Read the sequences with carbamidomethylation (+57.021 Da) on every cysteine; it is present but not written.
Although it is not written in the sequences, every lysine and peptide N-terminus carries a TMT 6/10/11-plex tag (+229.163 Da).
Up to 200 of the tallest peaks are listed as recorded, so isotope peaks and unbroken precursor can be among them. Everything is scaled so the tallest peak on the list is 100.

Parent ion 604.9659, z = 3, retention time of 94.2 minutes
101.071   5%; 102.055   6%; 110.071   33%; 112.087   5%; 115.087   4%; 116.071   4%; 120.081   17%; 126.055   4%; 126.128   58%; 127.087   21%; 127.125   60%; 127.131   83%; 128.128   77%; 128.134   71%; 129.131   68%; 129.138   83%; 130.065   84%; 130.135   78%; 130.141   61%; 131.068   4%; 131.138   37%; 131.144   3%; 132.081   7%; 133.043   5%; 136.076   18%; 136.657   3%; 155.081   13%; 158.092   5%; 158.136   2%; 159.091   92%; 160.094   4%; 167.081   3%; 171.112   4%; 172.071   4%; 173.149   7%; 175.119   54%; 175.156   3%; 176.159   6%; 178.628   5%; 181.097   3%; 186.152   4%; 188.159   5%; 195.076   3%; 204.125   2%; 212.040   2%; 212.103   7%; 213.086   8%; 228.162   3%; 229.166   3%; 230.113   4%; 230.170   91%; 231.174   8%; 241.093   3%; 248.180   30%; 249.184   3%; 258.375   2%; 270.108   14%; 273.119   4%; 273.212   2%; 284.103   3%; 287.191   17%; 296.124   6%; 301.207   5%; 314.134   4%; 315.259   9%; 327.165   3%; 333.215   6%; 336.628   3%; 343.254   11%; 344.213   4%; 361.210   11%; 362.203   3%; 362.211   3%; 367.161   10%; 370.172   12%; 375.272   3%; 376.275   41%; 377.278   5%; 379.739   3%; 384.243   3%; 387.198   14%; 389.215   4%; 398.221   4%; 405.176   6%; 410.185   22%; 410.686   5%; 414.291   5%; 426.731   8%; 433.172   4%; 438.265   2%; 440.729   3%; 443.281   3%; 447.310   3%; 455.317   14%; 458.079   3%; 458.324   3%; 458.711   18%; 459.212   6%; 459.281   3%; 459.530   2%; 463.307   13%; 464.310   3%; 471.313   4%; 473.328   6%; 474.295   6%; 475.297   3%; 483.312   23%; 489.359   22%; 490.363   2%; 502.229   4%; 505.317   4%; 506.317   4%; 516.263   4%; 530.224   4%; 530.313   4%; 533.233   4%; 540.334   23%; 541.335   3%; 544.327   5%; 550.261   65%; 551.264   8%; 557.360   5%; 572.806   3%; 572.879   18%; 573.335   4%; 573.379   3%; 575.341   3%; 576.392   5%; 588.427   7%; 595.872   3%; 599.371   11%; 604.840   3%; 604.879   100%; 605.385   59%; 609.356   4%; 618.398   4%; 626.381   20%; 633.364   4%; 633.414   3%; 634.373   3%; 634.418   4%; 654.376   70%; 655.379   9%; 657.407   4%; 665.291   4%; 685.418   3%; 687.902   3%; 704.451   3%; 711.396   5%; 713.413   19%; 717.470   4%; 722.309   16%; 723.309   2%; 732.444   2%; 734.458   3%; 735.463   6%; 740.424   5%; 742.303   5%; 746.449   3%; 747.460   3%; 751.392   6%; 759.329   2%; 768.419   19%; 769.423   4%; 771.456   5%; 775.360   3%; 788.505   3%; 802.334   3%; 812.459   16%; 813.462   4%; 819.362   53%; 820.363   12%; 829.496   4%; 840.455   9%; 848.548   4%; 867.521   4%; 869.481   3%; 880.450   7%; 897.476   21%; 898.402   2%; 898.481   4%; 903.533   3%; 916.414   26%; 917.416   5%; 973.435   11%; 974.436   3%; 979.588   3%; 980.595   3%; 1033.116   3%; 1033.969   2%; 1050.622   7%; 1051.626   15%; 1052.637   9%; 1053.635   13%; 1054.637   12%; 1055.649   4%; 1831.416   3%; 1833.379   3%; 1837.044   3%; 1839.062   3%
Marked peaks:
| m/z | ion |
|---|---|
| 175.119 | y1 +R |
| 387.198 | y3 +PD |
| 550.261 | y4 +Y |
| 665.291 | y5 +D |
| 722.309 | y6 +G |
| 819.362 | y7 +P |
| 410.185 | y7^2 |
| 916.414 | y8 +P |
| 458.711 | y8^2 |
| 973.435 | y9 +G |
| 287.191 | b1 +G |
| 384.243 | b2 +P |
| 483.312 | b3 +V |
| 540.334 | b4 +G |
| 654.376 | b5 +N |
| 840.455 | b6 +W |
| 897.476 | b7 +G |
| 158.092 | y1-NH3 |
| 273.119 | y2-NH3 |
| 370.172 | y3-NH3 |
| 533.233 | y4-NH3 |
| 802.334 | y7-NH3 |
| 898.402 | y8-H2O |
| 880.450 | b7-NH3 |
| 455.317 | a3 |
| 626.381 | a5 |
| 812.459 | a6 |
| 869.481 | a7 |
| 127.087 | internal GP-CO |
| 155.081 | internal GP |
| 172.071 | internal GN |
| 213.086 | internal PD |
| 270.108 | internal PGD |
| 367.161 | internal PPGD |
| 433.172 | internal PGDY |
| 530.224 | internal PPGDY |
| 112.087 | immonium R-NH3 |
| 136.076 | immonium Y |
| 159.091 | immonium W |
| 230.170 | tag ion |
| 126.128 | reporter |
| 127.125 | reporter |
| 127.131 | reporter |
| 128.128 | reporter |
| 128.134 | reporter |
| 129.131 | reporter |
| 129.138 | reporter |
| 130.135 | reporter |
| 130.141 | reporter |
| 131.138 | reporter |
| 131.144 | reporter |
| 160.094 | immonium W M+1 |
| 231.174 | tag ion M+1 |
| 410.686 | y7^2 M+1 |
| 459.212 | y8^2 M+1 |
| 541.335 | b4 M+1 |
| 551.264 | y4 M+1 |
| 655.379 | b5 M+1 |
| 723.309 | y6 M+1 |
| 813.462 | a6 M+1 |
| 820.363 | y7 M+1 |
| 898.481 | b7 M+1 |
| 917.416 | y8 M+1 |
| 974.436 | y9 M+1 |
Matches:
1) GPVGNWGPPGDYPDR (confidence 0.99)
Modified residues: only the fixed ones | Theoretical neutral mass: 1811.8794 Da | Intensity explained: 61% | Bonds covered: 13 of 14 | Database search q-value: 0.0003 | Protein: Protein PRRC2A (Prrc2a, Q7TSC1) | Position in protein: 416-430 | Species: Mus musculus | Residues whose order the peaks leave open: P13-D14
Probable co-eluting peptide: NVTLNPDPNEIK, 3+, precursor 604.68. Ions: y1 376.275, b2 443.281, y2 489.359, b3 544.327, y3 618.398, y4 732.444, b5 771.456, y5 829.496

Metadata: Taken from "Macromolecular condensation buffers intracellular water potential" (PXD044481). Source species: Mus musculus. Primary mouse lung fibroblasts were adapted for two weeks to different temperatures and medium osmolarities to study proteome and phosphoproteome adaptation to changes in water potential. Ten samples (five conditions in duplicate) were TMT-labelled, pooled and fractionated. Sample details: material: primary lung fibroblasts; tmt channels: control, hypoosmotic, hyperosmotic, low temperature, high temperature (duplicates) mixed in one run. enzyme=trypsin. Spectra from Q Exactive, fragmentation method HCD.